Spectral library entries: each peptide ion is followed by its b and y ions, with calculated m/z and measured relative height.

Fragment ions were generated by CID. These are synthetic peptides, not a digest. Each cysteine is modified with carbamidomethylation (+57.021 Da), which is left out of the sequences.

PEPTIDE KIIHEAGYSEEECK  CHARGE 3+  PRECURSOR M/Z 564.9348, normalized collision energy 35
mz 242.19 int 30 ion b2
mz 246.67 int 30 ion b4++
mz 307.14 int 380 ion y2
mz 311.19 int 120 ion b5++
mz 346.71 int 270 ion b6++
mz 347.64 int 30 ion y5++
mz 355.27 int 60 ion b3
mz 375.22 int 170 ion b7++
mz 391.16 int 150 ion y6++
mz 436.19 int 150 ion y3
mz 456.75 int 519 ion b8++
mz 472.69 int 120 ion y7++
mz 492.33 int 330 ion b4
mz 500.27 int 290 ion b9++
mz 501.20 int 70 ion y8++
mz 536.72 int 50 ion y9++
mz 565.23 int 10 ion y4
mz 601.24 int 60 ion y10++
mz 621.37 int 130 ion b5
mz 629.31 int 200 ion b11++
mz 669.77 int 300 ion y11++
mz 692.41 int 90 ion b6
mz 694.27 int 869 ion y5
mz 726.31 int 250 ion y12++
mz 749.43 int 150 ion b7
mz 773.85 int 250 ion b13++
mz 781.30 int 999 ion y6
mz 782.85 int 629 ion y13++
mz 912.49 int 160 ion b8
mz 944.37 int 100 ion y7
mz 999.53 int 30 ion b9
mz 1001.39 int 420 ion y8
mz 1072.43 int 130 ion y9
mz 1201.47 int 30 ion y10

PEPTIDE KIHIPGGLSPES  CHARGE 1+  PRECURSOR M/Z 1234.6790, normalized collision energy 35
mz 419.18 int 20 ion y4
mz 492.33 int 60 ion b4
mz 646.40 int 20 ion b6
mz 703.42 int 20 ion b7
mz 743.36 int 999 ion y8
mz 816.51 int 120 ion b8
mz 856.44 int 130 ion y9
mz 903.54 int 220 ion b9
mz 993.50 int 170 ion y10
mz 1106.58 int 60 ion y11
mz 1129.64 int 230 ion b11

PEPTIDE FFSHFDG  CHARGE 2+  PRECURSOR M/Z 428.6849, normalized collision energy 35
mz 191.07 int 30 ion y2
mz 295.14 int 300 ion b2
mz 338.13 int 50 ion y3
mz 382.18 int 40 ion b3
mz 391.17 int 450 ion b6++
mz 475.19 int 20 ion y4
mz 519.24 int 80 ion b4
mz 562.23 int 999 ion y5
mz 666.30 int 60 ion b5
mz 709.29 int 160 ion y6
mz 781.33 int 20 ion b6

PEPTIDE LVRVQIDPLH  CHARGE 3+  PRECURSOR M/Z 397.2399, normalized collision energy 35
mz 156.08 int 90 ion y1
mz 183.61 int 30 ion y3++
mz 185.13 int 240 ion b3++
mz 213.16 int 120 ion b2
mz 234.67 int 20 ion b4++
mz 241.12 int 40 ion y4++
mz 269.16 int 20 ion y2
mz 297.67 int 50 ion y5++
mz 298.70 int 270 ion b5++
mz 355.24 int 130 ion b6++
mz 361.70 int 30 ion y6++
mz 366.21 int 360 ion y3
mz 369.26 int 140 ion b3
mz 411.23 int 20 ion y7++
mz 412.75 int 200 ion b7++
mz 461.28 int 50 ion b8++
mz 468.33 int 30 ion b4
mz 481.24 int 380 ion y4
mz 489.28 int 999 ion y8++
mz 517.82 int 40 ion b9++
mz 538.81 int 400 ion y9++
mz 594.32 int 190 ion y5
mz 596.39 int 210 ion b5
mz 709.47 int 20 ion b6
mz 824.50 int 10 ion b7

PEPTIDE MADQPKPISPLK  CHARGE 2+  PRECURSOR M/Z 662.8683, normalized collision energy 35
mz 203.08 int 50 ion b2
mz 260.20 int 20 ion y2
mz 318.11 int 90 ion b3
mz 357.25 int 180 ion y3
mz 440.29 int 30 ion y8++
mz 444.28 int 130 ion y4
mz 446.17 int 120 ion b4
mz 504.32 int 60 ion y9++
mz 533.27 int 50 ion b10++
mz 543.22 int 20 ion b5
mz 557.37 int 10 ion y5
mz 561.83 int 280 ion y10++
mz 597.35 int 140 ion y11++
mz 654.42 int 440 ion y6
mz 671.32 int 20 ion b6
mz 768.37 int 10 ion b7
mz 782.51 int 80 ion y7
mz 879.57 int 999 ion y8
mz 881.45 int 120 ion b8
mz 968.49 int 250 ion b9
mz 1007.62 int 20 ion y9
mz 1122.65 int 60 ion y10
mz 1178.62 int 180 ion b11
mz 1193.69 int 20 ion y11

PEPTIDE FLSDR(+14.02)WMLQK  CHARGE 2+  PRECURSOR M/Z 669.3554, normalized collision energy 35
mz 261.16 int 70 ion b2
mz 275.17 int 70 ion y2
mz 348.19 int 20 ion b3
mz 353.19 int 20 ion y5++
mz 388.26 int 140 ion y3
mz 410.21 int 30 ion b6++
mz 438.25 int 240 ion y6++
mz 463.22 int 80 ion b4
mz 475.73 int 70 ion b7++
mz 495.76 int 40 ion y7++
mz 519.30 int 60 ion y4
mz 532.27 int 50 ion b8++
mz 539.28 int 260 ion y8++
mz 595.82 int 110 ion y9++
mz 596.30 int 130 ion b9++
mz 633.34 int 130 ion b5
mz 705.38 int 80 ion y5
mz 819.41 int 80 ion b6
mz 875.49 int 340 ion y6
mz 950.46 int 579 ion b7
mz 990.52 int 50 ion y7
mz 1063.54 int 999 ion b8
mz 1077.55 int 280 ion y8
mz 1190.64 int 10 ion y9
mz 1191.60 int 739 ion b9